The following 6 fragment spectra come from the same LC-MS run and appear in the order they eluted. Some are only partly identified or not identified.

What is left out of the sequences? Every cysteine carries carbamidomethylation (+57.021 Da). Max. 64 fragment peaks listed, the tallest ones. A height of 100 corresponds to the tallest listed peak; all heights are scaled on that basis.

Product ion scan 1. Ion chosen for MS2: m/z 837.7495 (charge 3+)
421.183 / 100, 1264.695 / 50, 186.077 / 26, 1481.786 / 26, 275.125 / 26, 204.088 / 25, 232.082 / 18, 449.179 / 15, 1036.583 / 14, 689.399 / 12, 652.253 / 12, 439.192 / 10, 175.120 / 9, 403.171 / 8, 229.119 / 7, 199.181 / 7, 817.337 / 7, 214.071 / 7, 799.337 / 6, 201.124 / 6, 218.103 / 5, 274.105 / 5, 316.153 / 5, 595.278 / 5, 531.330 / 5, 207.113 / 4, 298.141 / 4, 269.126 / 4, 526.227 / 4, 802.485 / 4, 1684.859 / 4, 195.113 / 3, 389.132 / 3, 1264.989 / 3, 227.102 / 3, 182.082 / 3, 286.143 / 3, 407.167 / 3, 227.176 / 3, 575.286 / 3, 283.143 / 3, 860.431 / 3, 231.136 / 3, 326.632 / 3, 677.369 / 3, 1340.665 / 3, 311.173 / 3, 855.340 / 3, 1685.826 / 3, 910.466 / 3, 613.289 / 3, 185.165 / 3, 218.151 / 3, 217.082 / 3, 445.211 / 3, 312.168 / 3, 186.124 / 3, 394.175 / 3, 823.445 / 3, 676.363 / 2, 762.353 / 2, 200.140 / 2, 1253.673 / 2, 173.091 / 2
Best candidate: VSISPSKLTSDEN(deam)GNASFTATANAK [toss-up]; else VSISPSKLTSDENGN(deam)ASFTATANAK [long shot]
Identified fragments (top candidate):
200.140 → y2-H2O
201.124 → y2-NH3
218.151 → y2
676.363 → y7
823.445 → y8
910.466 → y9

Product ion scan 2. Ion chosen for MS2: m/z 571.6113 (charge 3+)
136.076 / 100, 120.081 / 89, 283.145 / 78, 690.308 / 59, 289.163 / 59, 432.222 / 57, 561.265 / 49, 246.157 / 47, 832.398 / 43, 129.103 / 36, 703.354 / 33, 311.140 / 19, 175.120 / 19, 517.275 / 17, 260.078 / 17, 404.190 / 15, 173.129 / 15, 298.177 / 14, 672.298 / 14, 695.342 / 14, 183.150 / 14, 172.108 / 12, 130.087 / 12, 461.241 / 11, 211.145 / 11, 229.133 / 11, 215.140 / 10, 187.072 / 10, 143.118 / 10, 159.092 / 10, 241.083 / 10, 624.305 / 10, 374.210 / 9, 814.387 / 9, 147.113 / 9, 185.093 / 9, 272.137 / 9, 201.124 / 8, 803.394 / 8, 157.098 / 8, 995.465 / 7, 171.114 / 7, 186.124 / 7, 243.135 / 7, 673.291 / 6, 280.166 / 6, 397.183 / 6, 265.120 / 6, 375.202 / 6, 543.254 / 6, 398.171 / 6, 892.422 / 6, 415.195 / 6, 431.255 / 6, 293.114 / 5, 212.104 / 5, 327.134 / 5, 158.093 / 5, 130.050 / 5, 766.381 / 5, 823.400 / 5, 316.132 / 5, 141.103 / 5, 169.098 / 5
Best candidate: SPIYYAAGSIEEGE(me)GR [toss-up]; else SPIYYAAGSIEEGEGR(me) [long shot]
Identified fragments (top candidate):
136.076 → Imm-Y
157.098 → a2
158.093 → y1-NH3
175.120 → y1
185.093 → b2
280.166 → b3-H2O
298.177 → b3
374.210 → int(PIY)
375.202 → y3
398.171 → int(YYA)
415.195 → y4-NH3
432.222 → y4
461.241 → b4
543.254 → y5-H2O
561.265 → y5
624.305 → b5
672.298 → y6-H2O
690.308 → y6
695.342 → b6
766.381 → b7
803.394 → y7
823.400 → b8
892.422 → b9-H2O

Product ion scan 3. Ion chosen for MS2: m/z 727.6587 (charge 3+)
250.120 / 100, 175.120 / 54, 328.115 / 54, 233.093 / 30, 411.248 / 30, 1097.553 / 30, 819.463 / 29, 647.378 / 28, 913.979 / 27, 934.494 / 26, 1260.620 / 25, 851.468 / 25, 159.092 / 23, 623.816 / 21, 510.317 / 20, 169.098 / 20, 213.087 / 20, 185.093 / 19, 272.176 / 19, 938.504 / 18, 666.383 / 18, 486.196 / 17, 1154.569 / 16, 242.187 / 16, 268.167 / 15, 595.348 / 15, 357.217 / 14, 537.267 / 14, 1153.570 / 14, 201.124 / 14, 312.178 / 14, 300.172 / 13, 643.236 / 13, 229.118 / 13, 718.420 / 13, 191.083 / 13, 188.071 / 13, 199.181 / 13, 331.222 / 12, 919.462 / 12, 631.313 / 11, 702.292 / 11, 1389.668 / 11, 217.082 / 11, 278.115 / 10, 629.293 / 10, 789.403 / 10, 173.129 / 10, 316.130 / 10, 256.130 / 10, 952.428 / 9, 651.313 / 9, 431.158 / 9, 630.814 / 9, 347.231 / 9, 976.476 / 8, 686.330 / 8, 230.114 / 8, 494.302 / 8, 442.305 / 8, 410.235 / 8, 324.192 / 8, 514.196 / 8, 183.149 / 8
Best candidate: NYPDDWEYYDTAHVVHR with an M+1 precursor [near certain]
Intensity explained: 48%
Bond coverage: 12 of 16
Taxon: Kuenenia stuttgartiensis
Residues whose order the peaks leave open: N1-Y2, P3-W6
Identified fragments:
159.092 → Imm-W
175.120 → y1
250.120 → a2
278.115 → b2
312.178 → y2
324.192 → y5²⁺
328.115 → int(PDD)
410.235 → y7²⁺
411.248 → y3
431.158 → int(DWE)
510.317 → y4
514.196 → int(PDDW)
630.814 → y10²⁺
631.313 → y10²⁺ isotope
643.236 → int(PDDWE)
647.378 → y5
686.330 → y11-H2O²⁺
718.420 → y6
819.463 → y7
934.494 → y8
1097.553 → y9
1260.620 → y10
1389.668 → y11

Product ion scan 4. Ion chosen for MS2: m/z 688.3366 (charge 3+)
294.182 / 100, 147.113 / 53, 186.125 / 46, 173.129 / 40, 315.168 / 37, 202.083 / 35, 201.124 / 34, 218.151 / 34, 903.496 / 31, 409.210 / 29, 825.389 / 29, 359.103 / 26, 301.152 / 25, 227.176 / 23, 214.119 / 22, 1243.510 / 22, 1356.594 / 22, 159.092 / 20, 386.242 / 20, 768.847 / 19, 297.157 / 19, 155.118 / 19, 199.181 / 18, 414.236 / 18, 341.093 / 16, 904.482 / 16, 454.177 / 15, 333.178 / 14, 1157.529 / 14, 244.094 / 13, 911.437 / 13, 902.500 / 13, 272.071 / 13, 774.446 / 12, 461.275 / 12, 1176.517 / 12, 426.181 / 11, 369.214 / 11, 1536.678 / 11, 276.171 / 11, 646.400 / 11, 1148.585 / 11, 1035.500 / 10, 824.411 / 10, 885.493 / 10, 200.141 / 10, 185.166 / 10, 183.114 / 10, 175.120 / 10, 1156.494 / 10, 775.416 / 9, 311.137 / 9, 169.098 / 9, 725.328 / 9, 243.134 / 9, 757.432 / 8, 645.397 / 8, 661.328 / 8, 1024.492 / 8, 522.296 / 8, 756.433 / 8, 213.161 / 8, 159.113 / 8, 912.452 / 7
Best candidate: LSNVLSSSVDQSSNTIDFK and a sodium ion in place of a proton (+21.982 Da), position not fixed by the fragments [very likely]
Identified fragments:
147.113 → y1
173.129 → a2
183.114 → b2-H2O
201.124 → b2
276.171 → y2-H2O
294.182 → y2
297.157 → b3-H2O
301.152 → int(SNV)
315.168 → b3
386.242 → a4
409.210 → y3
414.236 → b4
522.296 → y4
725.328 → y13²⁺
768.847 → y14²⁺
824.411 → y7
825.389 → y15²⁺
1024.492 → b10
1176.517 → y10
1536.678 → y14

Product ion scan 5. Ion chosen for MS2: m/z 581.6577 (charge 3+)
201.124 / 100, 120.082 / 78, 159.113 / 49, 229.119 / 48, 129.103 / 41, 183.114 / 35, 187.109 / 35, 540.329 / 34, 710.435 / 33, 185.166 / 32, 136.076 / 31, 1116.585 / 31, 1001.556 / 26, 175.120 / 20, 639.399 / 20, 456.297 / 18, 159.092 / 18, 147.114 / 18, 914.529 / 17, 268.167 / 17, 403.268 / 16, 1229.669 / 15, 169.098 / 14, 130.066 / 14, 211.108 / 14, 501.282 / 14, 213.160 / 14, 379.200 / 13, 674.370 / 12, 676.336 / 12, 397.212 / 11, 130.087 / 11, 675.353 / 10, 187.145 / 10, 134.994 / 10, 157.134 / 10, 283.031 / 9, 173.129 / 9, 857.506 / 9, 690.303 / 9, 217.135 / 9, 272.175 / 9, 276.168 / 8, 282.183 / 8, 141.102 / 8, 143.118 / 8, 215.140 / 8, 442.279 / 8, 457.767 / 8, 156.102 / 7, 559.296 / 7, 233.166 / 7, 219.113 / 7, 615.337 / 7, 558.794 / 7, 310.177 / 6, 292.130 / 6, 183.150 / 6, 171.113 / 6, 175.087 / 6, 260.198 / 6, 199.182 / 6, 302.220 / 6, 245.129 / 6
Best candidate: EVVSVLDSGFAVHTLR(me) [toss-up]
Identified fragments:
120.082 → Imm-F
143.118 → int(AV-CO)
159.113 → int(VS-CO)
169.098 → int(VS-H2O)
171.113 → int(AV)
185.166 → int(VL-CO)
187.109 → int(VS)
187.145 → int(TL-CO)
201.124 → a2
211.108 → b2-H2O
213.160 → int(VL)
215.140 → int(TL)
219.113 → int(FA)
229.119 → b2
292.130 → int(SGF)
302.220 → y2
310.177 → b3-H2O
397.212 → b4-H2O
403.268 → y3
457.767 → y8²⁺
501.282 → y9²⁺
540.329 → y4
558.794 → y10²⁺
559.296 → y10²⁺ isotope
615.337 → y11²⁺
639.399 → y5
710.435 → y6
857.506 → y7
914.529 → y8
1001.556 → y9
1116.585 → y10
1229.669 → y11

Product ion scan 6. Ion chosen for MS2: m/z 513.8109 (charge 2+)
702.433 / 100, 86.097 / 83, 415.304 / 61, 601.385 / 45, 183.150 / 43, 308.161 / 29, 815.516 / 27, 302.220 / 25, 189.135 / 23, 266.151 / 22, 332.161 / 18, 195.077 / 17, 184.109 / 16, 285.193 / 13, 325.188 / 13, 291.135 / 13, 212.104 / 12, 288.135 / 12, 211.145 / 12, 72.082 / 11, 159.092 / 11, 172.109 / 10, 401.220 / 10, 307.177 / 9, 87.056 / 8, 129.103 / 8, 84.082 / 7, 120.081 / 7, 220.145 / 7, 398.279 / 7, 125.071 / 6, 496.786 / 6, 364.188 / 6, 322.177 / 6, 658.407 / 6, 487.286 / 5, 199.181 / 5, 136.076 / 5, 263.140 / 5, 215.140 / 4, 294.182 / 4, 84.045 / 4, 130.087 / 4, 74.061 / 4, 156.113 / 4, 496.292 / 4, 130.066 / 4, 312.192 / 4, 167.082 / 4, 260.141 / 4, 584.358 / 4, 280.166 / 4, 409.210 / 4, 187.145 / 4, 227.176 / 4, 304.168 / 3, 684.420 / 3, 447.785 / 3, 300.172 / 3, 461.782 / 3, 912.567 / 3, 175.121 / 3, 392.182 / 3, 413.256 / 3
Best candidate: NPITWLIR(me) [very likely]
Precursor error: +4.9 ppm
Intensity explained: 78%
Bond coverage: 7 of 7
Taxon: Kuenenia stuttgartiensis
Residues whose order the peaks leave open: none
Identified fragments:
74.061 → Imm-T
86.097 → Imm-L/I
87.056 → a1
159.092 → Imm-W
172.109 → y1-NH3
183.150 → int(PI-CO)
184.109 → a2
187.145 → int(IT-CO)
189.135 → y1
195.077 → b2-NH3
199.181 → int(LI-CO)
211.145 → int(PI)
212.104 → b2
215.140 → int(IT)
227.176 → int(LI)
260.141 → int(TW-CO)
285.193 → y2-NH3
288.135 → int(TW)
294.182 → int(PIT-H2O)
300.172 → int(WL)
302.220 → y2
307.177 → b3-H2O
308.161 → b3-NH3
312.192 → int(PIT)
325.188 → b3
398.279 → y3-NH3
401.220 → int(ITW)
409.210 → b4-NH3
413.256 → int(WLI)
415.304 → y3
447.785 → y7-H2O²⁺
584.358 → y4-NH3
601.385 → y4
684.420 → y5-H2O
702.433 → y5
815.516 → y6
912.567 → y7

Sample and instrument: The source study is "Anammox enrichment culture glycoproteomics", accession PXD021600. Species in the dataset: Candidatus Kuenenia stuttgartensis and Candidatus Brocadia sapporoensis. The study characterises the surface-layer protein glycosylation of anammox bacteria, mainly Ca. Kuenenia stuttgartiensis, using a new untargeted glycoproteomics approach that bins glycan masses from high-resolution shotgun proteomics data. Enrichment culture biomass and a gel-isolated putative surface-layer protein of Ca. Brocadia sapporoensis were analysed. Bead-beating lysis, TCA precipitation, reduction/alkylation, trypsin digestion, HLB desalting, optional ZIC glycopeptide enrichment or in-gel digestion; nanoLC C18 on Q Exactive Plus, DDA top10 (MS2 17K or 140K resolution). Protease: trypsin. Fragmentation was done with HCD.